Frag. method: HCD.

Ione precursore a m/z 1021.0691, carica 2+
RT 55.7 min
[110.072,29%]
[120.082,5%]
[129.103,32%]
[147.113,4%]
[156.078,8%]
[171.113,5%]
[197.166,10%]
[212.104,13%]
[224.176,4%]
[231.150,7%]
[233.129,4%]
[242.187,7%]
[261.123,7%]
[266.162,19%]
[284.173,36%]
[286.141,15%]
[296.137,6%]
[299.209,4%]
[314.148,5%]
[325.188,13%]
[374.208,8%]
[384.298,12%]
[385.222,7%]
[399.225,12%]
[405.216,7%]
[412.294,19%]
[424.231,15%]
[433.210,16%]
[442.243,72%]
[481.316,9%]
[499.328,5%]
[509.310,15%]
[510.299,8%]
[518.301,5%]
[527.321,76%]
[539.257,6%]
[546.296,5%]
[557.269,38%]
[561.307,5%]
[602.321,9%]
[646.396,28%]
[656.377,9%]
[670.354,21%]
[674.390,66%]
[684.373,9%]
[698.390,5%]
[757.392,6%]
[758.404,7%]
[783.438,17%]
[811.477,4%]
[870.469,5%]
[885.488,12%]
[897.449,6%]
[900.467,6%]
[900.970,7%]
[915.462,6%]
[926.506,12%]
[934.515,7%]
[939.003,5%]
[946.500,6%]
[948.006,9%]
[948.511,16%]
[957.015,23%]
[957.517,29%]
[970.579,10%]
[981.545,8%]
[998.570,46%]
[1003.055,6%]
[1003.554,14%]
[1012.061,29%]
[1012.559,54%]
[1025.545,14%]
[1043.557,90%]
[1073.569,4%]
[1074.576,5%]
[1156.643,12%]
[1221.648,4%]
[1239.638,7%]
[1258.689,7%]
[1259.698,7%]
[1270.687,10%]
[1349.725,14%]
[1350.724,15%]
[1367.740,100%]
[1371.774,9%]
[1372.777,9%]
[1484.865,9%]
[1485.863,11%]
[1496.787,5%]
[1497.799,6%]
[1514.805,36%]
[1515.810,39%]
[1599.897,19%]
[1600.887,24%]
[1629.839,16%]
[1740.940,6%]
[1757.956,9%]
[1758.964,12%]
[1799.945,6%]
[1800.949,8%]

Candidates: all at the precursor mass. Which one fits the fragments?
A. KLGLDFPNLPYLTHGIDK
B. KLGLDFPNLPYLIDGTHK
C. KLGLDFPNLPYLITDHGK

Choice B, KLGLDFPNLPYLIDGTHK. Ion types: b and y; matched: 24 for A, 31 for B and 26 for C.

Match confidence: 0.99
Marked peaks: y1 (147.113), y2 (284.173), y3 (385.222), y4 (442.243), y5 (557.269), y6 (670.354), y7 (783.438), y8 (946.500), y9 (1043.557), y10 (1156.643), y11 (1270.687), y12 (1367.740), y12^2+ (684.373), y13 (1514.805), y14 (1629.839), y16 (1799.945), y16^2+ (900.467), y17^2+ (957.015), b2 (242.187), b3 (299.209), b4 (412.294), b5 (527.321), b6 (674.390), b8 (885.488), b9 (998.570), b11 (1258.689), b12 (1371.774), b13 (1484.865), b14 (1599.897), b16 (1757.956), b17^2+ (948.006), y1-18 (129.103), y2-18 (266.162), y4-18 (424.231), y5-18 (539.257), y9-18 (1025.545), y12-18 (1349.725), y13-18 (1496.787), y17-17^2+ (948.511), b2-18 (224.176), b5-18 (509.310), b5-17 (510.299), b6-18 (656.377), b9-17 (981.545), b16-17 (1740.940), b16-18^2+ (870.469), b17-18^2+ (939.003), a4 (384.298), a5 (499.328), a6 (646.396), a9 (970.579), parent-18^2+ (1012.061), parent-17^2+ (1012.559), int(LG) (171.113), int(PN) (212.104), int(PY-28) (233.129), int(PY) (261.123), int(GLD) (286.141), int(GTH) (296.137), int(PNL) (325.188), int(LPY) (374.208), int(LGLD) (399.225), int(GLDF) (433.210), int(PYLID) (602.321), int(PNLPYL) (698.390), imm(H) (110.072), imm(F) (120.082), y16^2+ 13C (900.970), y17^2+ 13C (957.517), b11 13C (1259.698), y12-18 13C (1350.724), b12 13C (1372.777), b13 13C (1485.863), y13-18 13C (1497.799), y13 13C (1515.810), b14 13C (1600.887), b16 13C (1758.964), y16 13C (1800.949)